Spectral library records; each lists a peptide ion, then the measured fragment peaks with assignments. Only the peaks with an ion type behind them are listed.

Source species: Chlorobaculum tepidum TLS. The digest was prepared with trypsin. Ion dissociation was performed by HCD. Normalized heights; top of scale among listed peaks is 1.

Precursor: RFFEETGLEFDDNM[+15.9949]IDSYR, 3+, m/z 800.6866
396.6870 / 0.090 b6-H2O++;
425.2140 / 0.492 y3;
451.2474 / 0.094 b3;
540.2413 / 0.502 y4;
546.2653 / 0.092 b9-H2O++;
580.2875 / 0.275 b4;
653.3248 / 0.288 y5;
709.3305 / 0.291 b5;
736.3606 / 0.151 y6-CH4SO;
810.3784 / 0.086 b6;
839.4028 / 0.146 a7;
849.3881 / 0.108 b7-H2O;
850.4030 / 0.243 y7-CH4SO;
867.3990 / 1.000 b7;
952.4880 / 0.500 a8;
965.4318 / 0.242 y8-CH4SO;
980.4827 / 0.458 b8;
1029.4318 / 0.122 y8;
1080.4585 / 0.351 y9-CH4SO;
1081.5286 / 0.327 a9;
1109.5238 / 0.641 b9;
1144.4584 / 0.148 y9;
1227.5283 / 0.310 y10-CH4SO;
1291.5308 / 0.137 y10;
1356.5724 / 0.105 y11-CH4SO;
1486.6401 / 0.095 b12
Estimated confidence: almost certain, 99%

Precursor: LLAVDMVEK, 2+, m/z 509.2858
185.1282 / 0.027 int. LA;
199.1806 / 1.000 a2;
201.1235 / 0.030 int. VE-CO;
203.1223 / 0.032 int. MV-CO;
227.1755 / 0.399 b2;
229.1186 / 0.022 int. VE;
231.1163 / 0.021 int. MV;
247.0747 / 0.078 int. DM;
258.1452 / 0.117 y2-H2O;
276.1557 / 0.182 y2;
286.1401 / 0.284 int. AVD;
298.2131 / 0.085 b3;
346.1432 / 0.140 int. VDM;
360.1589 / 0.024 int. MVE;
375.2244 / 0.128 y3;
417.1806 / 0.258 int. AVDM;
488.2537 / 0.058 y4-H2O;
506.2649 / 0.159 y4;
621.2919 / 0.175 y5;
720.3594 / 0.238 y6;
791.3967 / 0.988 y7;
904.4802 / 0.228 y8
Estimated confidence: almost certain, 99%

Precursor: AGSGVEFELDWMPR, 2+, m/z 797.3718
226.1186 / 0.115 int. SGV-H2O;
229.1186 / 0.099 int. VE;
244.1302 / 0.084 int. SGV;
255.1080 / 0.180 b4-H2O;
255.1455 / 0.239 y2-NH3;
272.1714 / 0.323 y2;
344.1928 / 0.240 a5;
372.1867 / 0.096 b5;
403.2112 / 0.153 y3;
589.2914 / 1.000 y4;
704.3198 / 0.231 y5;
817.4012 / 0.252 y6;
946.4440 / 0.347 y7;
1093.5120 / 0.472 y8;
1094.5171 / 0.495 y8 13C;
1222.5559 / 0.483 y9
Estimated confidence: almost certain, 99%

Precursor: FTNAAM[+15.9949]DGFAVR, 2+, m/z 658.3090
221.1282 / 0.702 a2;
231.1125 / 0.335 b2-H2O;
249.1232 / 0.295 b2;
257.1250 / 0.195 int. NAA;
274.1867 / 0.136 y2;
276.1357 / 0.205 int. GFA;
287.1348 / 0.280 int. TNA;
345.1558 / 0.307 b3-H2O;
345.2242 / 0.210 y3;
363.1666 / 0.260 b3;
406.2084 / 0.106 a4;
434.2036 / 0.186 b4;
492.2925 / 0.110 y4;
549.3143 / 1.000 y5;
664.3416 / 0.663 y6;
747.3785 / 0.658 y7-CH4SO;
811.3765 / 0.358 y7;
818.4154 / 0.950 y8-CH4SO;
882.4120 / 0.498 y8;
889.4523 / 0.593 y9-CH4SO;
953.4493 / 0.272 y9;
1003.4943 / 0.634 y10-CH4SO
Estimated confidence: almost certain, 99%

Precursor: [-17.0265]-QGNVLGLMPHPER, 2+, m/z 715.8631
199.1075 / 0.399 int. PE-CO;
227.1023 / 1.000 int. PE;
283.1037 / 0.716 b3;
354.1774 / 0.959 a4;
382.1724 / 0.644 b4;
384.1869 / 0.144 y3-NH3;
401.2142 / 0.419 y3;
495.2551 / 0.268 b5;
535.2521 / 0.102 b6-NH3;
552.2772 / 0.461 b6;
635.3261 / 0.790 y5;
665.3596 / 0.083 b7;
766.3656 / 0.396 y6;
879.4486 / 0.169 y7;
936.4706 / 0.986 y8;
1049.5544 / 0.376 y9
Estimated confidence: almost certain, 99%